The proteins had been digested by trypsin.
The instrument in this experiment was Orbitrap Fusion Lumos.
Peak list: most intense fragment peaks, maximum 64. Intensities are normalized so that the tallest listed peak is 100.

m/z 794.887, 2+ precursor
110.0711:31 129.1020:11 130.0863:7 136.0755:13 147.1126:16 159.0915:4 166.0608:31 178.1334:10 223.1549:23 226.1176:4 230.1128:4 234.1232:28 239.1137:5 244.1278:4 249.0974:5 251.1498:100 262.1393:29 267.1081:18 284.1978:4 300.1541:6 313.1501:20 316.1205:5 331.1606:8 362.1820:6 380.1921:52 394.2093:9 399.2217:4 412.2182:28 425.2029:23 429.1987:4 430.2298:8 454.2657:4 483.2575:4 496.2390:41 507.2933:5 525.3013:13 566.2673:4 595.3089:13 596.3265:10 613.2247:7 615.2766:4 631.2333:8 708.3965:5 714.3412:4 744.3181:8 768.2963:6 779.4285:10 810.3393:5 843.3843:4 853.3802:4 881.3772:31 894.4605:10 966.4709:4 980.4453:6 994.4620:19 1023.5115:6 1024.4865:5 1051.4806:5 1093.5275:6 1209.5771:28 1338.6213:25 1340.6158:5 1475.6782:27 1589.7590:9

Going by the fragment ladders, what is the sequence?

Given a precursor m/z of 794.887 and a charge of 2+, the neutral mass equals 1587.759 Da.

Here is the y series, read from the C-terminus and starting from water plus a proton (19.018):
y1 147.1126: +128.0948 = K
y2 262.1393: +115.0267 = D
y3 425.2029: +163.0636 = Y
y4 496.2390: +71.0361 = A
y5 595.3089: +99.0699 = V
y6 708.3965: +113.0876 = L/I
y7 779.4285: +71.0320 = A
y8 894.4605: +115.0320 = D
y10 1209.5771: +315.1166 = possibly E + W (order not shown)
y11 1338.6213: +129.0442 = E
y12 1475.6782: +137.0569 = H
What is left from the last y ion to MH+: 113.09 = L/I

b series, reading in from the N-terminus, initial value a proton (1.007):
b2 251.1498: +250.1425 = possibly H + L/I (order not shown)
b3 380.1921: +129.0423 = E
b4 566.2673: +186.0752 = W
b6 810.3393: +244.0720 = possibly D + E, or M(+15.99) + P (order not shown)
b7 881.3772: +71.0379 = A
b8 994.4620: +113.0848 = L/I
b9 1093.5275: +99.0655 = V

Joining the ladders at b 566.2673 and y 894.4605: 129.05 = E

The peptide that matches is LHEWEDALVAYDK, with a calculated mass of 1587.757 Da. The ladders do not distinguish L from I.

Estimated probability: 99%
What each peak is:
b2	251.1498
b3	380.1921
y4	496.2390
b7	881.3772
imm. H	110.0711
y2	262.1393
y10	1209.5771
y12	1475.6782
y11	1338.6213
y3	425.2029
a2	223.1549
b8	994.4620
int. HE	267.1081
y1	147.1126
imm. Y	136.0755
y5	595.3089
y1-H2O	129.1020
y7	779.4285
y8	894.4605
y1-NH3	130.0863
b9	1093.5275
b3-H2O	362.1820
int. DAL	300.1541
int. HE-CO	239.1137
int. HE-H2O	249.0974
b6	810.3393
y6	708.3965
int. ALV	284.1978
a7	853.3802
b4	566.2673
imm. W	159.0915
a8	966.4709
y2-H2O	244.1278
int. DALV	399.2217
int. EDAL	429.1987